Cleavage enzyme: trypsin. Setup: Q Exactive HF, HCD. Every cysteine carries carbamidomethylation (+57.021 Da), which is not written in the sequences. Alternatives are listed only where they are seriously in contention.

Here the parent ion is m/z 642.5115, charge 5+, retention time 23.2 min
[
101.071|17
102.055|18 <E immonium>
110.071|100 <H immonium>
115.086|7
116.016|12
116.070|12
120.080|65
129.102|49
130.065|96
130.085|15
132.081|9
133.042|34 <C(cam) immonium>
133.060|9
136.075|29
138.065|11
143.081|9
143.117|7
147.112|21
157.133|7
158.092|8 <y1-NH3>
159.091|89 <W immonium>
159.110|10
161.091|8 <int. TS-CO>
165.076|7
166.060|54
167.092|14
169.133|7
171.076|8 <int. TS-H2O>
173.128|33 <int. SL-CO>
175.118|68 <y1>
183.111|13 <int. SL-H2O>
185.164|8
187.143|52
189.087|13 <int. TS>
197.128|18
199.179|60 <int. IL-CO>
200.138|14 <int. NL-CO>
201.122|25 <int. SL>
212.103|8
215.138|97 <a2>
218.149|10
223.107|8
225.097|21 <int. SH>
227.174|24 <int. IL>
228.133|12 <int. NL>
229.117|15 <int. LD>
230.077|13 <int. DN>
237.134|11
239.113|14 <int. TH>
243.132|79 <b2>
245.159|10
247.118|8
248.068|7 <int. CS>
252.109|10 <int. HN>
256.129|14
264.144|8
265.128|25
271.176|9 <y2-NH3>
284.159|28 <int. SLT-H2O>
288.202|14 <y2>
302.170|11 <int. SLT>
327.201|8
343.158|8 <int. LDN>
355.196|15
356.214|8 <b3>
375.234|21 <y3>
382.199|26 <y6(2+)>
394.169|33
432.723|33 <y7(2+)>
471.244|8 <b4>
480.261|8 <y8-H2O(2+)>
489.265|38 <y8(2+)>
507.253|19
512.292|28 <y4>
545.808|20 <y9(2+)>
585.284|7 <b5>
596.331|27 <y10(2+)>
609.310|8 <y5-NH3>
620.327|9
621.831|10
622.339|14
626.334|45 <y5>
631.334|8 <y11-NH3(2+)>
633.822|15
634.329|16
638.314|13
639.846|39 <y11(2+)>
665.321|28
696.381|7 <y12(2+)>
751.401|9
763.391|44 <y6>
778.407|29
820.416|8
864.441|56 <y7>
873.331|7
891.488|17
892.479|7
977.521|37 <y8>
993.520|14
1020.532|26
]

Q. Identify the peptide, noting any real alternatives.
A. LELDNCSLTSHSCWNLSTILTHNHSLR
Conf.: almost certain, 99%

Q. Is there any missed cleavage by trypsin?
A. No.

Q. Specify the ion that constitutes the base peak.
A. The peak at m/z 110.071 is assigned to H immonium, which represents the immonium ion of histidine.

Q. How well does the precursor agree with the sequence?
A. We calculate m/z 642.5111, so the error is +0.7 ppm.

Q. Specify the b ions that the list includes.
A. b2, b3, b4 and b5.